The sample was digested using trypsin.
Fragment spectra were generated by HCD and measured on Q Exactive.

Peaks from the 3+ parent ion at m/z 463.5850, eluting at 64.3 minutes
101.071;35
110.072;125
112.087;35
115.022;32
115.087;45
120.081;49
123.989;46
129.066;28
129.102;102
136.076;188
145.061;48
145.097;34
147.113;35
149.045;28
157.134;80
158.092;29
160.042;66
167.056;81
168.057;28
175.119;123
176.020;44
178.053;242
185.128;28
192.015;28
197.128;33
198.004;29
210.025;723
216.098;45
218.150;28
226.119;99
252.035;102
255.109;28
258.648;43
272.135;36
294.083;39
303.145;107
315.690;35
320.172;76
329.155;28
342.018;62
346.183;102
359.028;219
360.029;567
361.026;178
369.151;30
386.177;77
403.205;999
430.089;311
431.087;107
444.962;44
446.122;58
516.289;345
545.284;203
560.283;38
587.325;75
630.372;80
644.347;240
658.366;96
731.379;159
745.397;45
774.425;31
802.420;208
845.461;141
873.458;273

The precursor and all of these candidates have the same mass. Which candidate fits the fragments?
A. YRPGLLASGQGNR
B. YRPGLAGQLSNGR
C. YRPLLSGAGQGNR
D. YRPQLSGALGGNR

Candidate D: YRPQLSGALGGNR. b and y ions that find a matching peak: 5 for A, 7 for B, 3 for C and 14 for D.

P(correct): 99%
Annotation:
  403.205 y4+
  516.289 y5+
  873.458 b8+
  644.347 y7+
  802.420 b7+
  545.284 b4+
  136.076 immonium Y
  731.379 y8+
  845.461 a8+
  175.119 y1+
  303.145 b2-NH3+
  346.183 y3+
  226.119 internal PQ
  658.366 b5+
  157.134 internal AL-CO
  630.372 a5+
  386.177 y4-NH3+
  320.172 b2+
  587.325 y6+
  145.061 internal SG
  216.098 internal SGA
  745.397 b6+
  258.648 y5++
  272.135 y2-NH3+
  112.087 immonium R-NH3
  101.071 immonium Q
  774.425 a7+
  158.092 y1-NH3+
  329.155 y3-NH3+
  185.128 internal AL
  129.066 internal GA